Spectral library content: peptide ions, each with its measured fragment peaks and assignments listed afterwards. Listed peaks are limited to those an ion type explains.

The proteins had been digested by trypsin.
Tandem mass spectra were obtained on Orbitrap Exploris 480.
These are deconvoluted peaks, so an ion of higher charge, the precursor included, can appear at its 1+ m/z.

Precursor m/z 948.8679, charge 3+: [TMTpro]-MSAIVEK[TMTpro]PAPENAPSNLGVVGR
1477.770 / 1000 y15
2844.582 / 765 parent
1309.680 / 585 y13
1367.817 / 493 b7
1535.904 / 320 b9
898.507 / 261 y9
1083.587 / 181 y11
935.517 / 145 b6
305.214 / 107 intact tag
436.254 / 102 b1
806.475 / 97 b5
969.543 / 88 y10
175.119 / 74 y1
1380.719 / 64 y14
232.140 / 64 y2
523.286 / 56 b2
1460.744 / 37 y15-NH3
Match probability: 95%
Other contenders: [TMTpro]-MSAVIEK[TMTpro]PAPENAPSNLGVVGR (5%)